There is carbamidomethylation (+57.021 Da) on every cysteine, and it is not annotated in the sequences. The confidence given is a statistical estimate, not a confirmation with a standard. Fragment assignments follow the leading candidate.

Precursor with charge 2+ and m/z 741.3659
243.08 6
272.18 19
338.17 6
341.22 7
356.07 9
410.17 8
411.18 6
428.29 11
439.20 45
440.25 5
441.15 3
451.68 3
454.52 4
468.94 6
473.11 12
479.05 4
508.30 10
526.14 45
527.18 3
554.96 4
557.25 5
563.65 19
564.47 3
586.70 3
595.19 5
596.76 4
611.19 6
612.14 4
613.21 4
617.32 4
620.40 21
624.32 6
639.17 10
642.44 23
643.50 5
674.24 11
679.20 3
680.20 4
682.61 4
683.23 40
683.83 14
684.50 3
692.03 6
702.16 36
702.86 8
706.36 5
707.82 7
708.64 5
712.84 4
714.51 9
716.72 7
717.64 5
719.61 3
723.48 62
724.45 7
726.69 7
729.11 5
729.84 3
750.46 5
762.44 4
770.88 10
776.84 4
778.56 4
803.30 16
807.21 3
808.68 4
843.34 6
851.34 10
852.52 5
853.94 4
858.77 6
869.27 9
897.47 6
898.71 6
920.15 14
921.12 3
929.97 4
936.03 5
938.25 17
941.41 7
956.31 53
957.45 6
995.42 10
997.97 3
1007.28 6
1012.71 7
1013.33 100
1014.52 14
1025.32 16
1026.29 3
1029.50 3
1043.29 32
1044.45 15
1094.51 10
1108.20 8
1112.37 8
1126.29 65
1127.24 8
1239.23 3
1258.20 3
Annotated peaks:
- y2, 272.18
- y3, 439.20
- y5, 639.17
- y7, 869.27
- y8, 956.31
- y9, 1013.33
- y10, 1126.29
- y10^2+, 563.65
- y11^2+, 620.40
- b2, 243.08
- b3, 356.07
- b6, 613.21
- b8, 843.34
- b10, 1043.29
- y3-98, 341.22
- y4-98, 428.29
- y6-98, 642.44
- y7-18, 851.34
- y9-18, 995.42
- b3-18, 338.17
- b5-18, 508.30
- b6-18, 595.19
- b10-18, 1025.32
- b11-98, 1112.37
- y4 or b5, 526.14
- y8-18 or b9-18, 938.25
- y3 iso1, 440.25
- y6-98 iso1, 643.50
- y7-18 iso1, 852.52
- y8 iso1, 957.45
- y9 iso1, 1014.52
- b10-18 iso1, 1026.29
- b10 iso1, 1044.45
- y10 iso1, 1127.24
Match: ELILGSETLSS(+79.97)PR (99%)
Molecular formula: C60H105N16O25P; Precursor mass error: -0.1 ppm; Bonds covered: 8 of 12; Protein match: Adrenocortical dysplasia protein (Acd, Q5EE38); Protein positions: 15-27; Species: Mus musculus

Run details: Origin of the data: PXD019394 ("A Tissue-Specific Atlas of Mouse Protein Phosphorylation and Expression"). This one is from Mus musculus. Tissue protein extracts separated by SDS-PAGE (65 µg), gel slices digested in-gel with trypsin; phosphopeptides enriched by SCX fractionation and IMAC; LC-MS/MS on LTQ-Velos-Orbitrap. Experimental condition: run type: fraction series; material: testis; extract: phosphopeptides, SCX-IMAC enrichment; fraction: 4. Proteins were cut into peptides with trypsin. Fragmentation: CID. Low-resolution MS/MS; allow 0.5 m/z on fragment masses.